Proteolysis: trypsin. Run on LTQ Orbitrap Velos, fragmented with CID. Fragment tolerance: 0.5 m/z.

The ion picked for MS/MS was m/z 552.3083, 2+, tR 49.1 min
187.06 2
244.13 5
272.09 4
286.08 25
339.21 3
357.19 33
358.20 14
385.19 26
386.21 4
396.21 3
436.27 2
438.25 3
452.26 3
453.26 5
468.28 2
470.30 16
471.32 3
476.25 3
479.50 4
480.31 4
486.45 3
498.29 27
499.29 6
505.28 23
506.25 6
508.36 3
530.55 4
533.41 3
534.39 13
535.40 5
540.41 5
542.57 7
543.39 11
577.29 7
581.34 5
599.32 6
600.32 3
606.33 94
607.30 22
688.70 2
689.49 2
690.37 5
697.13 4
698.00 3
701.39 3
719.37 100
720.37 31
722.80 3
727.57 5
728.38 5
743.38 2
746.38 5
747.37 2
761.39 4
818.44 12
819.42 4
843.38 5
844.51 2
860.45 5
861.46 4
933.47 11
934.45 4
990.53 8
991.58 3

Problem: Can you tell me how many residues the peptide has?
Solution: Residues: 10.

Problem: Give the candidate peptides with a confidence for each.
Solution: LGDVITFNPK
Match probability: 99%

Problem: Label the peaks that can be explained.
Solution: y(2) 244.13, b(3) 286.08, a(4) 357.19, y(3) 358.20, b(4) 385.19, b(4) iso1 386.21, a(5) 470.30, b(5)-H2O 480.31, b(5) 498.29, b(5) iso1 499.29, y(4) 505.28, y(4) iso1 506.25, parent-H2O++ 543.39, b(6)-H2O 581.34, b(6) 599.32, b(6) iso1 600.32, y(5) 606.33, y(5) iso1 607.30, y(6)-H2O 701.39, y(6) 719.37, y(6) iso1 720.37, b(7)-H2O 728.38, b(7) 746.38, b(7) iso1 747.37, y(7) 818.44, y(7) iso1 819.42, b(8)-NH3 843.38, b(8)-NH3 iso1 844.51, b(8) 860.45, y(8) 933.47, y(8) iso1 934.45, y(9) 990.53, y(9) iso1 991.58

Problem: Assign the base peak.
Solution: The ion observed at m/z 719.37 is y(6). It represents the last 6 residues (ITFNPK), charge 1+.